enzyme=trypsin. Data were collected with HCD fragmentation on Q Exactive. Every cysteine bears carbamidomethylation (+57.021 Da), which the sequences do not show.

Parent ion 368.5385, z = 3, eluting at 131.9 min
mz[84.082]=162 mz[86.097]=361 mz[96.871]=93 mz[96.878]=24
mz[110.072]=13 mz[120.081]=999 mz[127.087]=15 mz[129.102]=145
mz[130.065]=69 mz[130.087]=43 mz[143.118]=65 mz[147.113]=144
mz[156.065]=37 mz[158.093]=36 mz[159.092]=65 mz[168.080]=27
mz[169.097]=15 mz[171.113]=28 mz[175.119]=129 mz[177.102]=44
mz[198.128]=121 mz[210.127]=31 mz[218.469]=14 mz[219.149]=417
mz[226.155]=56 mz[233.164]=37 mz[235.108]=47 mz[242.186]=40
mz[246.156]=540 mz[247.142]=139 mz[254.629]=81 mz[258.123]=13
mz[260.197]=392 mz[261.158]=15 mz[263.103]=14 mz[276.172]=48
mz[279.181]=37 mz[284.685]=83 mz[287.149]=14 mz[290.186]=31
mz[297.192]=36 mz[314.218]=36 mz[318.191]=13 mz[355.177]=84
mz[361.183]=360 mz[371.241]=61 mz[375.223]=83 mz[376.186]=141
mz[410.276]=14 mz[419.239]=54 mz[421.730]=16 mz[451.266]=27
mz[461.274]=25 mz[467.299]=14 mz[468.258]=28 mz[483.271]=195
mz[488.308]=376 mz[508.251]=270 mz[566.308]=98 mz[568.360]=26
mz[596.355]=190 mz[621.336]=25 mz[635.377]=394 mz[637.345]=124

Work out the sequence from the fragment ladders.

The precursor at m/z 368.5385, charge 3+, has a neutral mass of 1102.594 Da.

Stepping through the y ions from the C-terminus, beginning from water plus a proton (19.018):
y1 175.119: +156.101 = R
y2 246.156: +71.037 = A
y3 361.183: +115.027 = D
y4 508.251: +147.068 = F
y5 621.336: +113.085 = L/I
Between the last y ion and the whole peptide (MH+): 482.26 = a gap (residues unknown)

b series, read from the N-terminus, starting from a proton (1.007):
b2 226.155: +225.148 = possibly K + P (order not shown)
b3 297.192: +71.037 = A
b4 483.271: +186.079 = W
b5 596.355: +113.084 = L/I

The steps fix [gap 225.148]AWLFDAR, where a mass stands for residues that they leave open. L = Leu or Ile.

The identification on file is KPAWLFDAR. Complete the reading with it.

KP weighs 225.148, for the gap of 225.148.
Its calculated mass is 1102.592 Da, and the precursor gives 1102.594.

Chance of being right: 0.99
Peaks accounted for: 175.119 is y1, 246.156 is y2, 361.183 is y3, 508.251 is y4, 254.629 is y4^2, 621.336 is y5, 226.155 is b2, 297.192 is b3, 483.271 is b4, 596.355 is b5, 158.093 is y1-NH3, 279.181 is b3-H2O, 568.360 is a5, 169.097 is int PA, 233.164 is int LF-CO, 235.108 is int FD-CO, 258.123 is int AW, 261.158 is int LF, 263.103 is int FD, 355.177 is int PAW, 376.186 is int LFD, 468.258 is int PAWL, 84.082 is Imm-K-NH3, 86.097 is Imm-L/I, 120.081 is Imm-F, 159.092 is Imm-W